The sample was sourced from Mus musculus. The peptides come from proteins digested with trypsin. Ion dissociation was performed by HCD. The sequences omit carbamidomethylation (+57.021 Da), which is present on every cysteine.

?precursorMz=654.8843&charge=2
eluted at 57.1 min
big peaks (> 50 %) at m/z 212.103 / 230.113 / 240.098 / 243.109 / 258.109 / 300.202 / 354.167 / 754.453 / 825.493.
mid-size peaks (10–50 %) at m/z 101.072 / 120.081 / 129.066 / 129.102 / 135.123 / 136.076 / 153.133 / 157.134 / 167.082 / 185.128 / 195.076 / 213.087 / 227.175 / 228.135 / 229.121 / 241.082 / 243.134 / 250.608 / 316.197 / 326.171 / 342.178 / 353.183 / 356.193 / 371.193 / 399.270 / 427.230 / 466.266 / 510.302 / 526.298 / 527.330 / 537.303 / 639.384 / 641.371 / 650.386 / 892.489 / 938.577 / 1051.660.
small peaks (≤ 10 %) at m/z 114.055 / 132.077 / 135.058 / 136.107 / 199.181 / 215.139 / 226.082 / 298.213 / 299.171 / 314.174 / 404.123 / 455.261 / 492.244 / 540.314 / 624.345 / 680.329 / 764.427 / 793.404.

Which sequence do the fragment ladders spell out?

The precursor's neutral mass is 1307.754 Da, given m/z 654.8843 and charge 2+.

y series | from C-terminus | start H2O + H+ (19.018):
y1 153.133: +134.115 = K(+6.02)
y2 300.202: +147.069 = F
y3 399.270: +99.068 = V
y4 527.330: +128.060 = Q
y5 641.371: +114.041 = N
y6 754.453: +113.082 = L/I
y7 825.493: +71.040 = A
y8 938.577: +113.084 = L/I
y9 1051.660: +113.083 = L/I
From the final y ion to the full peptide (MH+): 257.10 = possibly A + W, or C(+57.02) + P, or E + Q

Series: b; read from: N-terminus; start: a proton (1.007):
b2 258.109: +257.102 = possibly A + W, or C(+57.02) + P, or E + Q
b3 371.193: +113.084 = L/I

So far the sequence reads <257.102>LLALNQVFK[Label:13C(6)], with masses in place of the unread parts. Each L may be isoleucine.

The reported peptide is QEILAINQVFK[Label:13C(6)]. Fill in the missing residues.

257.102 = QE (calculated 257.101)
The whole peptide comes to 1307.754 Da, against 1307.754 measured.

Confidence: 99%
Peak annotations:
258.109 → b2
240.098 → b2-H2O
825.493 → y7
243.109 → internal NQ
354.167 → b3-NH3
300.202 → y2
230.113 → a2
754.453 → y6
938.577 → y8
641.371 → y5
241.082 → b2-NH3
153.133 → y1
353.183 → b3-H2O
101.072 → a1
466.266 → b4-H2O
371.193 → b3
537.303 → b5-H2O
342.178 → internal NQV
356.193 → internal INQ
135.123 → y1-H2O
1051.660 → y9
120.081 → immonium F
892.489 → b8-H2O
399.270 → y3
228.135 → internal IN
510.302 → y4-NH3
650.386 → b6-H2O
527.330 → y4
427.230 → internal AINQ
157.134 → internal LA-CO
185.128 → internal LA
227.175 → internal IL
243.134 → internal EI
455.261 → internal INQV
299.171 → internal AIN
624.345 → y5-NH3
298.213 → internal ILA
199.181 → internal IL-CO
136.107 → y1-NH3
215.139 → internal EI-CO
764.427 → b7-H2O